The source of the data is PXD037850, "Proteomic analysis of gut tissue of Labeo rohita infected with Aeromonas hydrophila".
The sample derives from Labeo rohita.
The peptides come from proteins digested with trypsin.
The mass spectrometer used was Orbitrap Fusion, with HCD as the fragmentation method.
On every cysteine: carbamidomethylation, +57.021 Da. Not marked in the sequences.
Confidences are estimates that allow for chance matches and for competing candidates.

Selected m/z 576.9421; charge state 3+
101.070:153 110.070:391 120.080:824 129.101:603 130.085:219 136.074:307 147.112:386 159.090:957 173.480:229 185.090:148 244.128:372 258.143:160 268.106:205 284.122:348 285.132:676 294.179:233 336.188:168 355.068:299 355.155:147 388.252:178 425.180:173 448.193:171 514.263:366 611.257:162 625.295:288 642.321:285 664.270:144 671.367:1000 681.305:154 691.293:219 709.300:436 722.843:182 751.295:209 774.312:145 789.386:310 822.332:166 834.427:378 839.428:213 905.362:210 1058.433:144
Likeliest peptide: FHTADHWYPADLQK, probability 90%
PTMs: none
Chemical formula: C81H109N21O22
Mass error: -0.7 ppm
Cleavages seen: 6 of 13
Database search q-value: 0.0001
Taxon: Labeo rohita
Order not fixed by the main ion series: F1-H2, T3-H6, P9-D11, L12-Q13
Ion assignments: y1 (147.112), y3 (388.252), y6 (671.367), y6^2 (336.188), y7 (834.427), y12^2 (722.843), b2 (285.132), b6 (709.300), b6^2 (355.155), b7^2 (448.193), b8 (1058.433), y1-18 (129.101), y1-17 (130.085), y2-17 (258.143), b6-18 (691.293), a6 (681.305), int(PAD) (284.122), imm(Q) (101.070), imm(H) (110.070), imm(F) (120.080), imm(Y) (136.074), imm(W) (159.090)